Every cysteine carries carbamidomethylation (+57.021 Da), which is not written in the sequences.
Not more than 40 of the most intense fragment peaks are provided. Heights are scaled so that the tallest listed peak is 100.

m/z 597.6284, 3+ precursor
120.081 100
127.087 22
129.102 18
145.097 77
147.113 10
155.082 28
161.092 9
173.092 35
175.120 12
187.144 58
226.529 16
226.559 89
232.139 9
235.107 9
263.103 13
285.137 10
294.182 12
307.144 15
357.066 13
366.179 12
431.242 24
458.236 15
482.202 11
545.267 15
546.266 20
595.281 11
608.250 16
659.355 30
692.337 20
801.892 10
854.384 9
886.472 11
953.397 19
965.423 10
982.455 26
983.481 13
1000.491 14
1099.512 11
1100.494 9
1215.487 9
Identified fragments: [(175.12, "y1+ +R"), (232.14, "y2+ +G"), (458.24, "y4+ +PE"), (545.27, "y5+ +S"), (692.34, "y6+ +F"), (801.89, "y13++"), (1000.49, "b8+"), (982.46, "b8-H2O+"), (161.09, "a2+"), (120.08, "imm(F)")]
Putative peptide: TSYDRYLTVFSPEGR - confident, 99%
Precursor error: -0.1 ppm | Bonds covered: 7 of 14 | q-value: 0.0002 | Neutral mass: 1789.863 Da

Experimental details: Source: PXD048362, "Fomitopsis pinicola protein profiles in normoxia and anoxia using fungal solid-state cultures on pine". Sample origin: Fomitopsis pinicola. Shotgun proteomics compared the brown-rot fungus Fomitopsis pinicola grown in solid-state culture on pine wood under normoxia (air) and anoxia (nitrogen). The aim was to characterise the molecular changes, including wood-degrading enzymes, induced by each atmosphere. Proteolysis was carried out with trypsin. Mass spectrometer: Orbitrap Exploris 480.